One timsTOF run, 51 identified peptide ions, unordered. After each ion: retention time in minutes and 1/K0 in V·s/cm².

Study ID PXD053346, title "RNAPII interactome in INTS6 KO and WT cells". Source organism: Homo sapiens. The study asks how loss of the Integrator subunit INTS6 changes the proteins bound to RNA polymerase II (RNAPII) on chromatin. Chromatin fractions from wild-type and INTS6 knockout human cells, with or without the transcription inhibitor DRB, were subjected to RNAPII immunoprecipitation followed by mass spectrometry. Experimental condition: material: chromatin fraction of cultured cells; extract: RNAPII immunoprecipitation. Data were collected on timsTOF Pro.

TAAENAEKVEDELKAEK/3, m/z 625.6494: 18.5 min, 1/K0 0.889
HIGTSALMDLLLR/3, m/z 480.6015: 39.2 min, 1/K0 0.796
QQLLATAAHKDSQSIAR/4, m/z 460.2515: 13.0 min, 1/K0 0.804
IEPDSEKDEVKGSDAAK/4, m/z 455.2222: 7.8 min, 1/K0 0.804
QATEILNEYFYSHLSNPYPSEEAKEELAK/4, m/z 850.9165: 32.6 min, 1/K0 0.988
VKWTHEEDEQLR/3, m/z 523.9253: 12.2 min, 1/K0 0.779
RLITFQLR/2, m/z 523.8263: 24.0 min, 1/K0 0.860
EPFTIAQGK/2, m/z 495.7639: 18.0 min, 1/K0 0.813
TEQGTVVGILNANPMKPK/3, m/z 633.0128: 27.7 min, 1/K0 0.916
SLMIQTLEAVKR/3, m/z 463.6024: 27.1 min, 1/K0 0.756
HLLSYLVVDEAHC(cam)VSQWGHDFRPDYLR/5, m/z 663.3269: 36.3 min, 1/K0 0.902
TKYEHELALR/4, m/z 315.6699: 12.1 min, 1/K0 0.672
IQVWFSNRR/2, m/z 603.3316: 21.3 min, 1/K0 0.906
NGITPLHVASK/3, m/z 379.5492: 14.5 min, 1/K0 0.733
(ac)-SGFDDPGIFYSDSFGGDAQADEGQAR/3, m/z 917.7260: 40.4 min, 1/K0 1.009
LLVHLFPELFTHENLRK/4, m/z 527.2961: 32.6 min, 1/K0 0.777
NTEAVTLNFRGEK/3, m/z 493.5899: 18.2 min, 1/K0 0.801
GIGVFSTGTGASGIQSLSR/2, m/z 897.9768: 30.0 min, 1/K0 1.083
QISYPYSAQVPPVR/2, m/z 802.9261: 24.9 min, 1/K0 1.022
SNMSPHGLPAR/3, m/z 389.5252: 10.9 min, 1/K0 0.769
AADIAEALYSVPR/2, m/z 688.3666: 31.2 min, 1/K0 1.023
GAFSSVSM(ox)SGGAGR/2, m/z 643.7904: 12.8 min, 1/K0 0.893
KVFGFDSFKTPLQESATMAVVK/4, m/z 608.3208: 32.4 min, 1/K0 0.905
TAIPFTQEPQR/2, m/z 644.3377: 21.2 min, 1/K0 0.932
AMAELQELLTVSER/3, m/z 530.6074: 38.5 min, 1/K0 0.828
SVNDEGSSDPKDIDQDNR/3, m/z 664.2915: 9.5 min, 1/K0 0.832
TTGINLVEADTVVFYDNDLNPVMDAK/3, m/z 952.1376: 42.7 min, 1/K0 1.008
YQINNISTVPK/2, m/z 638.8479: 19.9 min, 1/K0 0.948
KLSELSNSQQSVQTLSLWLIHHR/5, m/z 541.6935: 33.1 min, 1/K0 0.791
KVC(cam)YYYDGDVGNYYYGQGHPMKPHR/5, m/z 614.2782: 18.5 min, 1/K0 0.862
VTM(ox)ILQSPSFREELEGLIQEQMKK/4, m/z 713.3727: 39.3 min, 1/K0 0.934
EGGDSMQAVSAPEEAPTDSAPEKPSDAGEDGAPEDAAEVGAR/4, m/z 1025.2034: 20.6 min, 1/K0 1.039
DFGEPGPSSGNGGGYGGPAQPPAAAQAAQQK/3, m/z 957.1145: 20.8 min, 1/K0 0.970
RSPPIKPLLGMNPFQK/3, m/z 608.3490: 27.9 min, 1/K0 0.891
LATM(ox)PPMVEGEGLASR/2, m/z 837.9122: 23.2 min, 1/K0 1.033
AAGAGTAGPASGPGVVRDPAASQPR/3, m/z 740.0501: 14.2 min, 1/K0 0.877
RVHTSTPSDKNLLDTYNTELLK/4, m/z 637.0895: 23.1 min, 1/K0 0.914
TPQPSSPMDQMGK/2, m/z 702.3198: 15.6 min, 1/K0 0.920
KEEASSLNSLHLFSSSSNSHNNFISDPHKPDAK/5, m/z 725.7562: 21.5 min, 1/K0 0.958
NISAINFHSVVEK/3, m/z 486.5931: 23.3 min, 1/K0 0.789
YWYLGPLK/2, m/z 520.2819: 32.4 min, 1/K0 0.848
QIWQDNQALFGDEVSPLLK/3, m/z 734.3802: 39.9 min, 1/K0 0.965
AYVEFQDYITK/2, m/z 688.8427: 29.1 min, 1/K0 0.954
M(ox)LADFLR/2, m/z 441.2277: 26.9 min, 1/K0 0.776
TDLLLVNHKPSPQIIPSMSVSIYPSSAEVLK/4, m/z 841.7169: 35.8 min, 1/K0 1.083
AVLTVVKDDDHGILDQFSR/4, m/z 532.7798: 28.8 min, 1/K0 0.810
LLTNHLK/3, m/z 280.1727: 10.1 min, 1/K0 0.658
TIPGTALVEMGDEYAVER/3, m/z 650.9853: 34.4 min, 1/K0 0.905
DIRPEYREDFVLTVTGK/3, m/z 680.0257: 28.0 min, 1/K0 0.914
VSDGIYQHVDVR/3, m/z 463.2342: 16.2 min, 1/K0 0.795
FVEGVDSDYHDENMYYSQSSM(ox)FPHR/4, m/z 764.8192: 22.9 min, 1/K0 0.958